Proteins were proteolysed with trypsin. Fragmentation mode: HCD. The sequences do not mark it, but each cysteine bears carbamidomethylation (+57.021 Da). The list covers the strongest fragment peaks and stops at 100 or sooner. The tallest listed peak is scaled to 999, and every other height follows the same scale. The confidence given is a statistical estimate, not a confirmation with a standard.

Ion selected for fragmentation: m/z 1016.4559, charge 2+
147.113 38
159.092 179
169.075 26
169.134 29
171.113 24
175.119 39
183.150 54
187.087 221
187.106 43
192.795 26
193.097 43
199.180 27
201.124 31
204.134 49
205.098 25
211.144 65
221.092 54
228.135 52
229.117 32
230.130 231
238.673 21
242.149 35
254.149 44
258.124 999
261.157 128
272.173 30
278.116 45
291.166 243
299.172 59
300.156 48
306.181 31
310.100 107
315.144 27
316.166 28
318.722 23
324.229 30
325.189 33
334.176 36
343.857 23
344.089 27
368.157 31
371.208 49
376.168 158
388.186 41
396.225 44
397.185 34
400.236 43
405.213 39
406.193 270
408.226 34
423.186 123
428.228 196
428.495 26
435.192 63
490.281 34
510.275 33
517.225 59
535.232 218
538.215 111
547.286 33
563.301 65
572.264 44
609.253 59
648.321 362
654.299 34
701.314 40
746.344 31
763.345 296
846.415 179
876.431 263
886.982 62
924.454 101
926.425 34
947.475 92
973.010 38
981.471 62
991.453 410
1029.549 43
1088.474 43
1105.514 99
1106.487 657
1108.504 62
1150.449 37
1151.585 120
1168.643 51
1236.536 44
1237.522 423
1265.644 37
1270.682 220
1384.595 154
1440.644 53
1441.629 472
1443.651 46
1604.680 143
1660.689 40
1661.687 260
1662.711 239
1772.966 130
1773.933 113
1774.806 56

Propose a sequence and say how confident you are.
AWLGYGFMN(+0.98)DIDLEDSGK
Estimated confidence: 0.99

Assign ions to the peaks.
147.113 -> y1, 159.092 -> immonium W, 171.113 -> internal LG, 187.106 -> y2-NH3, 193.097 -> internal GY-CO, 201.124 -> internal DI-CO, 204.134 -> y2, 205.098 -> internal GF, 221.092 -> internal GY, 229.117 -> internal DI, 230.130 -> a2, 258.124 -> b2, 278.116 -> internal GYG, 291.166 -> y3, 334.176 -> internal LGY, 371.208 -> b3, 388.186 -> y4-H2O, 400.236 -> a4, 406.193 -> y4, 428.228 -> b4, 517.225 -> y5-H2O, 535.232 -> y5, 648.321 -> b6, 763.345 -> y7, 876.431 -> y8, 926.425 -> b8, 991.453 -> y9, 1088.474 -> y10-H2O, 1106.487 -> y10, 1237.522 -> y11, 1384.595 -> b12, 1441.629 -> y13, 1604.680 -> y14, 1661.687 -> y15, 1774.806 -> y16